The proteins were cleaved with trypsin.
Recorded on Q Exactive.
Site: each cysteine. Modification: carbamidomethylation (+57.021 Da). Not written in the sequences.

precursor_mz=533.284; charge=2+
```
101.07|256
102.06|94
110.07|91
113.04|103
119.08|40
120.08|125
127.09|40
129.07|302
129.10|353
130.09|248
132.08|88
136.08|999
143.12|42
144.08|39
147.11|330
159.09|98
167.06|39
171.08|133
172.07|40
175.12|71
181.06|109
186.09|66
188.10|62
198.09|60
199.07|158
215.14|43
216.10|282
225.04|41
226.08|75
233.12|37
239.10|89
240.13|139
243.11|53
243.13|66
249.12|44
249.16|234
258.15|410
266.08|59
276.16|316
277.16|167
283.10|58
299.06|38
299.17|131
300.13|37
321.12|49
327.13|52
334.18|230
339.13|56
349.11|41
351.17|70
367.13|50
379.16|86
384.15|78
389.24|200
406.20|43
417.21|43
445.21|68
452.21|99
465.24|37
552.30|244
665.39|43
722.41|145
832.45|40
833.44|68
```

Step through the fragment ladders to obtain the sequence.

The precursor is at m/z 533.284, its charge is 2+, and its neutral mass is 1064.553 Da.

y series | from C-terminus | start H2O + H+ (19.018):
y1 147.11: +128.09 = K
y2 276.16: +129.05 = E
y3 389.24: +113.08 = L/I
y4 552.30: +163.06 = Y
y5 665.39: +113.09 = L/I
y6 722.41: +57.02 = G
The gap from the last y ion to the whole peptide (MH+) is 343.15, which corresponds to an unread stretch

Result: [343.15]GLYLEK, incomplete where a mass is shown. Mass does not tell L from I, so L stands for either.

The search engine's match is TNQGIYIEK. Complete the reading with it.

343.15 Da is TNQ, whose residues add up to 343.149.
Its calculated mass is 1064.550 Da, and the precursor gives 1064.553.

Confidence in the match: near certain
Ion assignments: 101.07 imm(Q), 102.06 imm(E), 129.10 y1-H2O, 130.09 y1-NH3, 136.08 imm(Y), 147.11 y1, 186.09 internal QG, 188.10 a2, 198.09 b2-H2O, 199.07 b2-NH3, 215.14 internal IE-CO, 216.10 b2, 243.11 internal NQ, 243.13 internal IE, 249.16 internal IY-CO, 258.15 y2-H2O, 276.16 y2, 277.16 internal IY, 299.17 internal QGI, 300.13 internal NQG, 327.13 b3-NH3, 334.18 internal GIY, 384.15 b4-NH3, 389.24 y3, 406.20 internal YIE, 552.30 y4, 665.39 y5, 722.41 y6, 832.45 y7-H2O, 833.44 y7-NH3